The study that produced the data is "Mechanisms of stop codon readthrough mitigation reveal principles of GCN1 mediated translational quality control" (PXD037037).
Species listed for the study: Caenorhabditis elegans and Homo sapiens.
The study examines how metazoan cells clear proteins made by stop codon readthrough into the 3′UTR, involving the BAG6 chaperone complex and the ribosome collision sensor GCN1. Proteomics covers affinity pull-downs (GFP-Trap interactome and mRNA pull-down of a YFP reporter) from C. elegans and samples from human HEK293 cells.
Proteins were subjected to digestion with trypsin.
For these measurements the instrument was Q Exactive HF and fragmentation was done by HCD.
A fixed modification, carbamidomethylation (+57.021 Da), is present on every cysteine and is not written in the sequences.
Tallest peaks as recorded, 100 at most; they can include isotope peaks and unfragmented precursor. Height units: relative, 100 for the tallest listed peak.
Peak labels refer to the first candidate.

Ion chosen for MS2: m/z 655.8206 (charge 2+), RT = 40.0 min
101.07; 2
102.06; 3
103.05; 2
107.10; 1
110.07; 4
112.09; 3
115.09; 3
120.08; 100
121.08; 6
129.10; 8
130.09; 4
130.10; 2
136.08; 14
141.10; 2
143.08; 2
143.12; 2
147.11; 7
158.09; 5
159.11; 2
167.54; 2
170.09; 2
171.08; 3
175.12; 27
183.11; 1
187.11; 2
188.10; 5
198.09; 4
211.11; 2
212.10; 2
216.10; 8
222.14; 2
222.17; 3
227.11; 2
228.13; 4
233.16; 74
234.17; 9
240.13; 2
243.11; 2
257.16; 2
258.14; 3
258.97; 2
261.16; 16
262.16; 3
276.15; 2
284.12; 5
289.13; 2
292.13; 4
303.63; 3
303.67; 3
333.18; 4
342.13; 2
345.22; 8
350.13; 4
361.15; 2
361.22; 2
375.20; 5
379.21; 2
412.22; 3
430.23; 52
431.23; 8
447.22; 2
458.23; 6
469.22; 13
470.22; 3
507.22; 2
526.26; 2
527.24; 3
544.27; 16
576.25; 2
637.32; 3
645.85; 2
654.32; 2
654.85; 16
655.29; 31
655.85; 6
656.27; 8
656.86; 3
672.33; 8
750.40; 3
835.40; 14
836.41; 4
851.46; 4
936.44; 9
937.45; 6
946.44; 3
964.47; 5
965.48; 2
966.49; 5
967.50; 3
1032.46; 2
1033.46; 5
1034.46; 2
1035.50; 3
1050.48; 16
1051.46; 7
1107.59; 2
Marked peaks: y1 (147.11); y2 (276.15); y3 (333.18); y4 (430.23); y5 (544.27); y6 (672.33); y7 (835.40); y8 (936.44); y9 (1050.48); b2 (261.16); b3 (375.20); b9 (1035.50); y1-H2O (129.10); y1-NH3 (130.09); y2-H2O (258.14); y4-H2O (412.22); y5-H2O (526.26); y5-NH3 (527.24); y9-H2O (1032.46); y9-NH3 (1033.46); b4-H2O (458.23); a2 (233.16); internal-NT-CO (188.10); internal-NT-H2O (198.09); internal-NP (212.10); internal-NT (216.10); internal-LN (228.13); internal-QN (243.11); internal-PGE (284.12); internal-YQ (292.13); internal-NTYQ (507.22); imm. Q (101.07); imm. E (102.06); imm. F (120.08); imm. Y (136.08); imm. F 13C (121.08); a2 13C (234.17); b2 13C (262.16); y4 13C (431.23); y7 13C (836.41); y8 13C (937.45); y9-NH3 13C (1034.46)
Likeliest peptide: FLNTYQNPGEK - 99%
Molecular formula: C59H87N15O19 | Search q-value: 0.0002 | Source protein: Paraneoplastic antigen Ma1 (PNMA1, Q8ND90) | Position in protein: 250-260 | Species: Homo sapiens | Precursor neutral mass: 1309.627 Da